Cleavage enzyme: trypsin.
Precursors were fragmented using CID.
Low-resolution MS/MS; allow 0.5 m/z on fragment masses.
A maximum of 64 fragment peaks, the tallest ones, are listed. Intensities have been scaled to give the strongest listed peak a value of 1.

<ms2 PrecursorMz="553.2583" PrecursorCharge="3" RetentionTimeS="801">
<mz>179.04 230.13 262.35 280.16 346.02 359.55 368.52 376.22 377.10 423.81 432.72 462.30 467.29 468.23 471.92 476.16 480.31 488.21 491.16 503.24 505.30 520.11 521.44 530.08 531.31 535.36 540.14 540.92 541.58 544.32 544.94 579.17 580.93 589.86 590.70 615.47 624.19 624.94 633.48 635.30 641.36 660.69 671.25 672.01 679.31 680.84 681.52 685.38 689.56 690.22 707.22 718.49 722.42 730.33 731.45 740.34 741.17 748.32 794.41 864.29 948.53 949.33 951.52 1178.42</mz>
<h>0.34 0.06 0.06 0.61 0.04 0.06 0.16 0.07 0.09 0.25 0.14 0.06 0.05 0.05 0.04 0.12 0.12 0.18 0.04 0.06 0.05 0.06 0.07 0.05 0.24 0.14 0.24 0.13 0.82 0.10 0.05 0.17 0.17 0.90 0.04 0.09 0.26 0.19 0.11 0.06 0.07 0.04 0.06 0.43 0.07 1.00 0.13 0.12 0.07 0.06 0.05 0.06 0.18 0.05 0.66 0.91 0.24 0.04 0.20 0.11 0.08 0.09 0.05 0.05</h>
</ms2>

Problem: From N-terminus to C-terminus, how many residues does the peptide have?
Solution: 12 amino acid residues.

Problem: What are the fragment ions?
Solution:
y(1) 179.04
y(2) 280.16
y(4) 480.31
y(5) 579.17
y(6) 707.22
y(7) 794.41
b(2) 488.21
b(3) 635.30
b(5) 864.29
b(5)(2+) 432.72
b(6) 951.52
b(6)(2+) 476.16
b(7)(2+) 540.14
b(8) 1178.42
b(8)(2+) 589.86
b(9)(2+) 633.48
b(11)(2+) 740.34
y(9)-H2O(2+) 503.24
b(6)-H2O(2+) 467.29
b(7)-H2O(2+) 531.31
b(8)-H2O(2+) 580.93
b(9)-H2O(2+) 624.19
b(10)-H2O(2+) 680.84
b(11)-H2O(2+) 731.45

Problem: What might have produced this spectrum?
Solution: [TMT6plex]-EEM[Oxidation]TQSQVSITC[Carbamidomethyl]
Estimated probability: 99%

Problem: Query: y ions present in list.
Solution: y1, y2, y4, y5, y6 and y7.

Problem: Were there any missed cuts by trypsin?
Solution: There are none.

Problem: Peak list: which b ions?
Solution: b2, b3, b5, b6, b7, b8, b9 and b11.

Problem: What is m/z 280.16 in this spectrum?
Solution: The peak at m/z 280.16 belongs to y(2), i.e. the last 2 residues (TC), charge 1+.